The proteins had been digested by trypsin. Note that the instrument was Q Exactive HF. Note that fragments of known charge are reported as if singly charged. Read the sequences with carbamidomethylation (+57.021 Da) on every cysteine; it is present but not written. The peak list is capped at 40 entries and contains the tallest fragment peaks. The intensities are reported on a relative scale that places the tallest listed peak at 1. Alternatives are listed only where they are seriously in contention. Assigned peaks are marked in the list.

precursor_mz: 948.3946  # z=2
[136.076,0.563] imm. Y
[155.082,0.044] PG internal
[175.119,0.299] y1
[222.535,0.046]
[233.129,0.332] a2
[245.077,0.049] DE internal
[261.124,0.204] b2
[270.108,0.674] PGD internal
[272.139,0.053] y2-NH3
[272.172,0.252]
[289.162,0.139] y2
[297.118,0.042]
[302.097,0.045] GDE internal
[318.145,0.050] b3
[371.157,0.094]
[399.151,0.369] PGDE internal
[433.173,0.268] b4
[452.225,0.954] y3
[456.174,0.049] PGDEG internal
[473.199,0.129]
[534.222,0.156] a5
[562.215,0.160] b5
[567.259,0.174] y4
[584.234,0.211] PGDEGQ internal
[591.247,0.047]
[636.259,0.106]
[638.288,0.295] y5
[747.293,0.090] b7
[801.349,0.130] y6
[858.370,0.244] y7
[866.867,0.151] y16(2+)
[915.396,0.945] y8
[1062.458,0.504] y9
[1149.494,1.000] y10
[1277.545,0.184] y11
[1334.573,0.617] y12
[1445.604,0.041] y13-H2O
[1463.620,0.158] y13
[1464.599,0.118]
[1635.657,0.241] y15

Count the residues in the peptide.
The peptide is 17 residues long.

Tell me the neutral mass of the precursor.
A neutral mass of 1894.775 Da follows from (m/z − 1.00728) × 2.

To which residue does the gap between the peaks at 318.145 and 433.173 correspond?
The spacing of 115.028 matches aspartate (D), whose residue mass is 115.027.

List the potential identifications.
YPGDEGQSFGGYADYNR
Estimated confidence: near certain, 99%

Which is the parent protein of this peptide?
alcohol dehydrogenase (NADP(+)) (BJF96_g1911, A0AA44WQ16), residues 128 to 144; the same sequence is also encoded elsewhere (other genes: 1).